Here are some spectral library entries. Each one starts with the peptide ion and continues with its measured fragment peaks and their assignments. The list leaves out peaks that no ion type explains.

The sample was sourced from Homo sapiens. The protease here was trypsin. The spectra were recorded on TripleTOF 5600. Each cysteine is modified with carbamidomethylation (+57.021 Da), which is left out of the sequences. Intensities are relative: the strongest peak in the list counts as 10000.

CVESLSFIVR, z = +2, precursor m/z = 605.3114
- (175.12, 838) "y1"
- (232.11, 4275) "a2"
- (260.11, 3687) "b2"
- (621.37, 4775) "y5"
- (734.47, 1396) "y6"
- (821.49, 3074) "y7"
- (950.54, 10000) "y8"
Certainty: secure